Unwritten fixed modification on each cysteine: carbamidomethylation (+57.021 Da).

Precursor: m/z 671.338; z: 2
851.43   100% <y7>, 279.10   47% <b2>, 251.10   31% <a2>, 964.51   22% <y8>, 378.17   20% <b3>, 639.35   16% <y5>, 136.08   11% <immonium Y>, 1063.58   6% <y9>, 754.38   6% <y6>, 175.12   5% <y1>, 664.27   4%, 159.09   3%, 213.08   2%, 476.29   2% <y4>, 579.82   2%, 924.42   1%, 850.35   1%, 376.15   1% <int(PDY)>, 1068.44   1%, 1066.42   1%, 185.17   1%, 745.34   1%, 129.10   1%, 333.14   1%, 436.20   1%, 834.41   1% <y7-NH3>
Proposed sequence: DYVLPDYTSIR
Posterior probability: 99%
Mods: none | Molecular formula: C61H92N14O20 | Theoretical neutral mass: 1340.6612 Da | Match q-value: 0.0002 | Observed mass: 1340.661 Da | Residues whose order the peaks leave open: D1-Y2, T8-I10

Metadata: Organisms in this study: Spodoptera frugiperda and Trichoplusia ni. Conditions of this sample: strain: High Five; material: cells; extract: tryptic peptides, high pH reversed-phase prefractionated; method: MaxQuant Andromeda peak list, HCD FTMS. Digestion enzyme: trypsin. Where isotope peaks gave a fragment's charge, it was converted to its singly charged m/z.